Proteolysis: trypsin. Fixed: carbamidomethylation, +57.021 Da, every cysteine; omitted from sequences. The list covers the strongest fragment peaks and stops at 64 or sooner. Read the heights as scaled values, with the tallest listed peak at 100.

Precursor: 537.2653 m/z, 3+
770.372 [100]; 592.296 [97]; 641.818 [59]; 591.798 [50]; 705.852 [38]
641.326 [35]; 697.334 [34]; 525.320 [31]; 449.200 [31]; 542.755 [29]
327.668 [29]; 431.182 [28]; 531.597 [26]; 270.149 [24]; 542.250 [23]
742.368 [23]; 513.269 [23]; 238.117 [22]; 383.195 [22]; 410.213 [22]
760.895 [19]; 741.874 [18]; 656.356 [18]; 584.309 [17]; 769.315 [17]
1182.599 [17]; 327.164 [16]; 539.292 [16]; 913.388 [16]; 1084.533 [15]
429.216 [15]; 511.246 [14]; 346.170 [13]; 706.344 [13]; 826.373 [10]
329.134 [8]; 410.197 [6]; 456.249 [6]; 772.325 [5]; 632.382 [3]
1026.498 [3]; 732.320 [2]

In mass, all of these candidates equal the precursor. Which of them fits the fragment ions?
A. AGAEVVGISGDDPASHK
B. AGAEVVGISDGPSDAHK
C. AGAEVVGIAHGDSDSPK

A, sequence AGAEVVGISGDDPASHK. b and y ions that find a matching peak: 11 for A, 9 for B and 7 for C.

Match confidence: firm, 99%
Fragment matches: 539.29 [y(5)]; 270.15 [y(5)++]; 327.67 [y(6)++]; 826.37 [y(8)]; 913.39 [y(9)]; 1026.50 [y(10)]; 542.25 [y(11)++]; 591.80 [y(12)++]; 641.33 [y(13)++]; 705.85 [y(14)++]; 584.31 [b(7)]; 697.33 [y(14)-NH3++]; 410.20 [b(5)-H2O]; 531.60 [p-NH3+++]; 542.76 [y(11)++ 13C]